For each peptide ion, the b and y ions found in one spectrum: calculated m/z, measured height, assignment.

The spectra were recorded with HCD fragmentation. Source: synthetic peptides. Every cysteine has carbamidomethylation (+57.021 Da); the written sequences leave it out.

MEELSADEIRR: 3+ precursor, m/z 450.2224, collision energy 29
175.119 131 y1
222.656 35 y3++
261.090 182 b2
287.177 166 y4++
331.220 5 y2
344.690 28 y5++
380.209 44 y6++
390.133 47 b3
423.725 304 y7++
444.304 29 y3
480.267 408 y8++
544.788 999 y9++
573.347 48 y4
609.310 932 y10++
688.374 12 y5
846.443 27 y7

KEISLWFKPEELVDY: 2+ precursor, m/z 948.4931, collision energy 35
182.081 543 y1
258.145 555 b2
297.108 811 y2
371.229 999 b3
396.177 96 y3
458.261 413 b4
509.261 24 y4
565.324 28 b9++
571.345 857 b5
629.845 31 b10++
638.303 32 y5
694.366 151 b11++
750.909 189 b12++
757.424 604 b6
800.443 82 b13++
857.956 242 b14++
864.399 325 y7
904.493 566 b7
992.494 234 y8
1032.588 299 b8
1139.562 117 y9
1258.683 34 b10
1325.641 90 y10
1387.726 56 b11

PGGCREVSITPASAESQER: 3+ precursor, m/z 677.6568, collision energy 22
155.081 5 b2
175.119 13 y1
212.103 4 b3
304.162 11 y2
378.677 40 b7++
403.686 7 y7++
422.193 87 b8++
432.220 11 y3
478.735 229 b9++
487.731 999 y9++
519.252 65 y4
529.258 826 b10++
538.254 226 y10++
577.785 55 b11++
613.303 153 b12++
638.312 5 y12++
648.295 113 y5
656.819 77 b13++
692.338 36 b14++
719.332 95 y6
756.346 29 b7
756.859 33 b15++
800.375 13 b16++
806.364 181 y7
843.378 31 b8
877.401 73 y8
928.926 6 b18++
938.945 7 y17++
956.462 135 b9
967.455 17 y18++
974.454 568 y9
1057.510 297 b10
1075.501 65 y10
1225.599 7 b12
1275.618 7 y12

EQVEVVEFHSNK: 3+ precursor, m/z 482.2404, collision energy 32
147.113 229 y1
243.127 102 y4++
258.108 287 b2
261.156 143 y2
316.661 145 y5++
348.188 382 y3
357.177 37 b3
381.182 171 y6++
430.717 664 y7++
480.251 460 y8++
485.247 510 y4
544.772 290 y9++
585.288 61 b5
594.306 130 y10++
632.315 750 y5
658.336 27 y11++
761.358 999 y6
860.426 800 y7
959.495 329 y8
1088.537 74 y9

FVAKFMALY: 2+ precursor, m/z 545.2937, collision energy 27
182.081 999 y1
247.144 259 b2
295.165 227 y2
318.181 28 b3
362.696 13 b6++
366.202 13 y3
398.215 88 b7++
446.276 31 b4
454.757 17 b8++
593.345 38 b5
724.385 88 b6
772.406 59 y6
795.422 785 b7
843.443 579 y7
908.506 484 b8
942.512 51 y8

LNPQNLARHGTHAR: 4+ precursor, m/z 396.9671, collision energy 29
175.119 136 y1
228.134 157 b2
325.187 37 b3
339.675 48 y6++
340.193 259 y9+++
383.215 41 y3
420.894 54 y11+++
447.237 82 b12+++
453.244 999 y8++
453.245 999 y12+++
453.246 999 b4
491.259 62 y13+++
509.786 101 y9++
566.808 431 y10++
630.837 312 y11++
678.343 65 y6

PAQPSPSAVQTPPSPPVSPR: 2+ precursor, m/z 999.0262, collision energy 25
169.097 24 b2
272.172 61 y2
297.156 386 b3
359.204 69 y3
394.208 21 b4
481.241 147 b5
555.325 12 y5
652.378 259 y6
736.362 49 b8
758.910 98 y15++
835.431 79 b9
836.462 24 y8
850.952 999 y17++
914.981 233 y18++
933.515 718 y9
963.489 63 b10
1034.563 160 y10
1064.537 265 b11
1162.621 173 y11
1261.690 96 y12
1332.727 52 y13
1345.675 117 b14
1419.759 19 y14
1516.812 309 y15
1603.844 29 y16
1700.897 421 y17

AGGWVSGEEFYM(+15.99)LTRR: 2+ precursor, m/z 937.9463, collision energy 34
175.119 999 y1
186.087 95 b3
372.167 858 b4
432.268 60 y3
471.235 308 b5
545.352 59 y4
558.267 76 b6
744.331 121 b8
873.374 128 b9
873.917 83 y14++
1020.442 98 b10
1404.658 86 y11

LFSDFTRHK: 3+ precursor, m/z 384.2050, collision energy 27
147.113 151 y1
261.160 68 b2
284.172 68 y2
344.698 256 y5++
402.212 150 y6++
440.273 67 y3
445.728 999 y7++
519.262 922 y8++
541.320 184 y4
688.389 242 y5
803.416 226 y6
890.448 170 y7

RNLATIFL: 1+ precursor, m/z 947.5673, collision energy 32
271.151 604 b2
279.170 599 y2
384.235 349 b3
455.272 423 b4
556.320 579 b5
669.404 674 b6
816.473 999 b7

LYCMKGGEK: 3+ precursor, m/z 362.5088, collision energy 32
147.113 706 y1
277.155 47 b2
325.171 18 y6++
333.177 185 y3
390.198 999 y4
405.186 348 y7++
405.685 116 b7++
486.717 160 y8++
518.293 516 y5
568.226 20 b4
649.334 611 y6
809.364 404 y7
810.364 155 b7

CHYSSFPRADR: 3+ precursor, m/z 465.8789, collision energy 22
175.119 69 y1
298.097 287 b2
307.672 8 y5++
424.722 39 y7++
461.160 62 b3
468.238 275 y8++
549.770 999 y9++
611.259 54 b10++
618.299 128 y10++

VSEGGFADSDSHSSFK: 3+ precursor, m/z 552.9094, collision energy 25
147.113 92 y1
187.108 412 b2
447.701 50 y8++
468.245 76 y4
505.215 148 y9++
540.733 190 y10++
614.267 136 y11++
642.778 140 y12++
671.289 758 y13++
692.336 91 y6
735.810 748 y14++
779.326 999 y15++
894.395 93 y8
1009.422 116 y9
1080.459 97 y10